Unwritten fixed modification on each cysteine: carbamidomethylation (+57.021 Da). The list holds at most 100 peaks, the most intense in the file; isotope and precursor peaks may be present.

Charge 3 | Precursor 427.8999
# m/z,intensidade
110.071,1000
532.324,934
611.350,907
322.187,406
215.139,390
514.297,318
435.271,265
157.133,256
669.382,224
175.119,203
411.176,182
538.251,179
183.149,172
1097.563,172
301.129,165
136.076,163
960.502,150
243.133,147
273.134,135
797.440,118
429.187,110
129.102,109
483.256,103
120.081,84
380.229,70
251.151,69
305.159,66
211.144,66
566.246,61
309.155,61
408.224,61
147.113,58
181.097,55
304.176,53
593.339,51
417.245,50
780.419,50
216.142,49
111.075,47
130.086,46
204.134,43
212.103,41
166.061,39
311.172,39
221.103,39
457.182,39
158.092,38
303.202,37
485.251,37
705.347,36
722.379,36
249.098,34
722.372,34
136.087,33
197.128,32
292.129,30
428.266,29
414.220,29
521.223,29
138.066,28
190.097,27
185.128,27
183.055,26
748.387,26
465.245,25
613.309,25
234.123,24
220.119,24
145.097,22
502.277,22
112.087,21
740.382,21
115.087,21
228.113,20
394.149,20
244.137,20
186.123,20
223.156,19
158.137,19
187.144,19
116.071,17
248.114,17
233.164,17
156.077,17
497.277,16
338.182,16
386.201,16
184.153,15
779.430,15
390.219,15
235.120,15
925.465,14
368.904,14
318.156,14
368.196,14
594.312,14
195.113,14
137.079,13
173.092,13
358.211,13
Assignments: 110.071 imm(H); 111.075 imm(H) M+1; 112.087 imm(R-NH3); 120.081 imm(F); 136.076 imm(Y); 137.079 imm(Y) M+1; 157.133 a2; 158.092 y1-NH3; 158.137 a2 M+1; 175.119 y1; 183.149 internal PI-CO; 184.153 internal PI-CO M+1; 185.128 b2; 211.144 internal PI; 223.156 internal LH-CO; 234.123 b4-H2O 2+; 235.120 internal HP; 251.151 internal LH; 273.134 internal HY-CO; 292.129 internal YQ; 301.129 internal HY; 304.176 b3-H2O; 305.159 y2-NH3; 322.187 b3; 358.211 internal PIF; 429.187 internal HYQ; 435.271 y3; 485.251 b4; 532.324 y4; 566.246 internal HYQH; 613.309 b5; 669.382 y5; 780.419 y6-NH3; 797.440 y6; 960.502 b8; 1097.563 y8
Proposed peptides:
- ALHYQHPIFR - high
Chemical formula: C61H88N18O13 | Theoretical neutral mass: 1280.6778 Da | Precursor mass error: +0.0 ppm | Intensity explained: 57% | Bond coverage: 8 of 9 | Cleavage: one end was not made by the enzyme

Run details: Species listed for the study: Spodoptera frugiperda and Trichoplusia ni. Conditions of this sample: strain: Sf21; material: cells; extract: tryptic peptides, high pH reversed-phase prefractionated; method: MaxQuant Andromeda peak list, HCD FTMS. Protease: trypsin. The peak lists were processed by MaxQuant, which moves fragments of known charge to their 1+ m/z.